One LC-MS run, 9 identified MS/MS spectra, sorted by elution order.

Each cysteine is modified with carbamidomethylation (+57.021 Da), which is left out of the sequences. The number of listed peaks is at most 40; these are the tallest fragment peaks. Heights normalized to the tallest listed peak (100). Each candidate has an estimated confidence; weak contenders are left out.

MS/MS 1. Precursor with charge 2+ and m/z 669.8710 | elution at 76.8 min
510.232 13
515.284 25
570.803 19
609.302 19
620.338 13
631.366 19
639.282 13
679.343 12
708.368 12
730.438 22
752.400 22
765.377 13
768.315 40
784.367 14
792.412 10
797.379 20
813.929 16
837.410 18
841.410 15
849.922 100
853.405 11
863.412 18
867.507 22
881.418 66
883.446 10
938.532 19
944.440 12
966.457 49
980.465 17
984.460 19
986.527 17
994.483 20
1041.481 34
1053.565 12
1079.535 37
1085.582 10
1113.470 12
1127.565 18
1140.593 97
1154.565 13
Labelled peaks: y5 = 631.366 | y6 = 730.438 | y7 = 867.507 | y8 = 938.532 | y9 = 1053.565 | y10 = 1140.593 | y10(2+) = 570.803 | y11(2+) = 620.338 | b6 = 609.302 | b7 = 708.368 | b8 = 837.410 | b9 = 966.457 | b10 = 1079.535
Assignment: VVSDAHVEELLK
Reliability: very high
Monoisotopic mass: 1337.7191 Da
Error: +6.2 ppm
Precursor neutral mass: 1337.727 Da
Stretches of unproven order: L11-K12

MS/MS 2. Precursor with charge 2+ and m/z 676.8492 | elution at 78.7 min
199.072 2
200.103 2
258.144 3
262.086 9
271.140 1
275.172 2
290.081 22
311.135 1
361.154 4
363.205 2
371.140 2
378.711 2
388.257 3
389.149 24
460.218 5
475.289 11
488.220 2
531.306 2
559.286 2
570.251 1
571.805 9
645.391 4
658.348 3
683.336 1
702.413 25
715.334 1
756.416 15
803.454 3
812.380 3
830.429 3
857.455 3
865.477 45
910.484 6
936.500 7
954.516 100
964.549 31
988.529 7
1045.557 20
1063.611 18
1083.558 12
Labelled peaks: y2 = 275.172 | y3 = 388.257 | y4 = 475.289 | y6 = 645.391 | y7 = 702.413 | y8 = 865.477 | y9 = 964.549 | y10 = 1063.611 | b2 = 290.081 | b3 = 389.149 | b4 = 488.220 | y2-NH3 = 258.144 | b3-H2O = 371.140 | a2 = 262.086 | a3 = 361.154
Assignment: CEVVYGGISIQK
Reliability: very high
Monoisotopic mass: 1351.6806 Da
Error: +2.4 ppm
Taxon: Toxoplasma gondii
Precursor neutral mass: 1351.684 Da
Stretches of unproven order: C1-E2, G7-I8, Q11-K12
Likely interfering peptide: AGAAEPTPQWLGR/2 at m/z 677.35, with b3 = 200.103 | b4 = 271.140 | y4 = 531.306 | y6 = 756.416 | y8 = 954.516 | y9 = 1083.558

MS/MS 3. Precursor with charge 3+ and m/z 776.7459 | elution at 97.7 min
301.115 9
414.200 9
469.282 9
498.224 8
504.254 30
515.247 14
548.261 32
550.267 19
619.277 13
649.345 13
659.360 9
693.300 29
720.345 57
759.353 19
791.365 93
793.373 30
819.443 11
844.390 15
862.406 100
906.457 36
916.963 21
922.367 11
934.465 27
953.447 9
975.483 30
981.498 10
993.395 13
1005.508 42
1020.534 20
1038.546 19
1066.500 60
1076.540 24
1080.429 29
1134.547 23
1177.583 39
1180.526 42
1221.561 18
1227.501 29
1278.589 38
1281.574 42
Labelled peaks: y6 = 504.254 | y7 = 619.277 | y9 = 791.365 | y10 = 862.406 | y11 = 975.483 | y12 = 1076.540 | y13 = 1177.583 | b5 = 469.282 | b11 = 1038.546 | y10-H2O = 844.390 | b11-H2O = 1020.534 | DGGA internal = 301.115
Assignment: KPTAAPLANSSLTTLAATDGGAGSR
Reliability: high
Monoisotopic mass: 2327.2081 Da
Error: +3.3 ppm
Taxon: Toxoplasma gondii
Precursor neutral mass: 2327.216 Da
Stretches of unproven order: K1-A5, P6-S11, A17-T18, G20-R25
Likely interfering peptide: AGFGSEADVAVSNAMK/2 at m/z 777.37, with y5 = 550.267 | y8 = 819.443 | y9 = 934.465 | y10 = 1005.508 | y11 = 1134.547

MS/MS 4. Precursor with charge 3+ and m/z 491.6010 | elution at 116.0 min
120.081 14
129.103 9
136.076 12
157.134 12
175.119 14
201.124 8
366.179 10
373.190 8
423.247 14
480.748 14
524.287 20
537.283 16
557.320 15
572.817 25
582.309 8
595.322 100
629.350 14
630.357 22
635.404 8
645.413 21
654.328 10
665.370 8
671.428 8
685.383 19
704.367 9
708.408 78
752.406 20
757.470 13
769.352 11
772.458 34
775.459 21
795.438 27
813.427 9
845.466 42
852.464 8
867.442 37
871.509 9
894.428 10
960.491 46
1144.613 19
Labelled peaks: y1 = 175.119 | y4 = 524.287 | y5 = 595.322 | y6 = 708.408 | y7 = 845.466 | y8 = 960.491 | y8(2+) = 480.748 | y9(2+) = 537.283 | y10 = 1144.613 | y10(2+) = 572.817 | y11(2+) = 629.350 | LDH internal = 366.179 | Y immonium = 136.076
Assignment: GSALALDHIASVYR
Reliability: very high
Monoisotopic mass: 1471.7783 Da
Error: +1.9 ppm
Taxon: Toxoplasma gondii
Precursor neutral mass: 1471.781 Da
Stretches of unproven order: G1-A3, S11-Y13

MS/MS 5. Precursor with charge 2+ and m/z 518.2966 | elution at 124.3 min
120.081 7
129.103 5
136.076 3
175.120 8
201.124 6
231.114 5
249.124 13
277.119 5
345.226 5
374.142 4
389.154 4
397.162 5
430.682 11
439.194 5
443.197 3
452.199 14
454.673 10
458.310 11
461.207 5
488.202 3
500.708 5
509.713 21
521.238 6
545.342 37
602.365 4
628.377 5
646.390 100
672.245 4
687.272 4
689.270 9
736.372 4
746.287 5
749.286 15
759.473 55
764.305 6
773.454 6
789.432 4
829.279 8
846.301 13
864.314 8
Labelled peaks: y1 = 175.120 | y3 = 345.226 | y4 = 458.310 | y5 = 545.342 | y6 = 646.390 | y7 = 759.473 | b2 = 277.119 | y6-H2O = 628.377 | a2 = 249.124 | SL internal = 201.124 | F immonium = 120.081
Assignment: EFITSLVAR
Reliability: very high
Monoisotopic mass: 1034.5760 Da
Error: +2.5 ppm
Taxon: Toxoplasma gondii
Precursor neutral mass: 1034.579 Da
Stretches of unproven order: E1-F2, V7-A8

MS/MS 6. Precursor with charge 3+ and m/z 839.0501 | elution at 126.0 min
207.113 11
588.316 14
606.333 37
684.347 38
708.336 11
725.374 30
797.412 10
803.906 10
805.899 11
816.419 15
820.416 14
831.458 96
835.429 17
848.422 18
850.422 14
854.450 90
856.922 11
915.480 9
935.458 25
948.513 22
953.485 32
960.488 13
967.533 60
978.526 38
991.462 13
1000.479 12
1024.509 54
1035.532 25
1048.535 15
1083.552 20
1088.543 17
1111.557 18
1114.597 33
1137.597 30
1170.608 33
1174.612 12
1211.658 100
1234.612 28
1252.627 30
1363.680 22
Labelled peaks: y5 = 588.316 | y6 = 725.374 | y8 = 953.485 | y9 = 1024.509 | y10 = 1137.597 | y11 = 1252.627 | y14(2+) = 805.899 | y17(2+) = 1000.479 | y6-NH3 = 708.336 | y8-H2O = 935.458 | y11-H2O = 1234.612 | y12-NH3 = 1363.680 | y17-H2O(2+) = 991.462
Assignment: TLDGEQCTTEQDLADLHLDANR
Reliability: high
Monoisotopic mass: 2514.1293 Da
Error: -0.3 ppm
Taxon: Toxoplasma gondii
Precursor neutral mass: 2514.128 Da
Stretches of unproven order: T1-E5, Q6-T8, T9-Q11, D15-L16, L18-R22
Likely interfering peptide: SFDDPFLGLHQNSAK/2 at m/z 838.41, with y6 = 684.347 | y8 = 854.450 | y9 = 967.533 | y11 = 1211.658

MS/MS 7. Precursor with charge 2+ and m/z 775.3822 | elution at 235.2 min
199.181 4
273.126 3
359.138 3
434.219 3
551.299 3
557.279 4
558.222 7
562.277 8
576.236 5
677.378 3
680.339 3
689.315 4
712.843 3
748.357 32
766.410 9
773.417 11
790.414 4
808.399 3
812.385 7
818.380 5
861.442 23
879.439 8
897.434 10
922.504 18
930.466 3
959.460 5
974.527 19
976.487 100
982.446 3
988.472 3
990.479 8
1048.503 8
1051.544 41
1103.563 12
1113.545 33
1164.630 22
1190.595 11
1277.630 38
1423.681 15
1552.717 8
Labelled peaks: y3 = 434.219 | y4 = 562.277 | y5 = 748.357 | y6 = 861.442 | y7 = 974.527 | y8 = 1103.563 | y9 = 1190.595 | y10 = 1277.630 | b2 = 273.126 | b5 = 576.236 | b6 = 689.315 | b8 = 988.472 | y11-NH3(2+) = 680.339 | b5-H2O = 558.222
Assignment: [Acetyl]-MVSSELLWQCVR
Reliability: very high
Monoisotopic mass: 1548.7429 Da
Error: +4.5 ppm
Precursor neutral mass: 1548.750 Da
Stretches of unproven order: M1-V2, C10-R12
Likely interfering peptide: LIDWGLAEFYHPAQEYNVR/3 at m/z 774.39, with y6 = 808.399 | y8 = 976.487 | y9 = 1113.545 | y11 = 1423.681 | y12 = 1552.717

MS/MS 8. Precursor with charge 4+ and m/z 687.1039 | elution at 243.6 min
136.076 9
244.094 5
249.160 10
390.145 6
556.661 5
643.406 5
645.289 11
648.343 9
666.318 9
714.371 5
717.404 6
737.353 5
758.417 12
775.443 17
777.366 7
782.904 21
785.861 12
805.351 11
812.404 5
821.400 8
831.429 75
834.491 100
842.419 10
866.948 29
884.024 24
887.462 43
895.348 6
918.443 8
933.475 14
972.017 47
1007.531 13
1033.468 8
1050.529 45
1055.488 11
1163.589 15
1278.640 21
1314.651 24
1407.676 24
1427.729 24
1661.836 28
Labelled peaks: y6 = 775.443 | y10 = 1314.651 | y11 = 1427.729 | y11(2+) = 714.371 | y12(2+) = 782.904 | y13 = 1661.836 | y13(2+) = 831.429 | y14(2+) = 866.948 | y16(2+) = 972.017 | y16(3+) = 648.343 | y17(2+) = 1007.531 | b3 = 390.145 | y6-NH3 = 758.417 | b11-H2O = 1163.589
Assignment: TQCQTLAPIAPHICEHIWSEILK
Reliability: high
Monoisotopic mass: 2744.3778 Da
Error: +3.2 ppm
Precursor neutral mass: 2744.386 Da
Stretches of unproven order: T1-C3, Q4-L6, P8-I9, C14-I17, W18-K23

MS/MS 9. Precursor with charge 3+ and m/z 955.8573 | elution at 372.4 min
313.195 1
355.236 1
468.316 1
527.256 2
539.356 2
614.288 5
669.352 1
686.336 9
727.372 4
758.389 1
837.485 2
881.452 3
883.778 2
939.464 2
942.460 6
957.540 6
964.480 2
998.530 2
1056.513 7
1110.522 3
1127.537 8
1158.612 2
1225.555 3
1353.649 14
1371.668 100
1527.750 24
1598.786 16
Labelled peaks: y4 = 527.256 | y5 = 614.288 | y6 = 727.372 | y8 = 942.460 | y9 = 1056.513 | y10 = 1127.537 | y12 = 1371.668 | y12(2+) = 686.336 | y14 = 1527.750 | y15 = 1598.786 | y10-NH3 = 1110.522 | y12-H2O = 1353.649 | b8-H2O = 669.352
Assignment: GLTGSTVALGLLALAGVPFANSQISHQDK
Reliability: high
Monoisotopic mass: 2864.5396 Da
Error: +3.6 ppm
Taxon: Toxoplasma gondii
Precursor neutral mass: 2864.550 Da
Stretches of unproven order: G1-L14, G16-V17, P18-F19, S22-Q23, H26-K29

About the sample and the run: Species in the dataset: Homo sapiens and Toxoplasma gondii RH. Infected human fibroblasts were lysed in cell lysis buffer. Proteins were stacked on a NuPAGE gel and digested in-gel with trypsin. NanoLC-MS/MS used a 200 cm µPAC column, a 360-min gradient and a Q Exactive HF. Sample details: strain: RH AP2XII-1 mAID / AP2XI-2 mAID; material: infected human foreskin fibroblast cells; genotype: AP2XII-1 and AP2XI-2 conditional double knockdown (auxin-inducible degron); treatment: indole-3-acetic acid (AP2 depletion); time: 48 h; medium: DMEM with 10% fetal bovine serum. The sample was digested using trypsin. What were the spectra measured on? Q Exactive HF.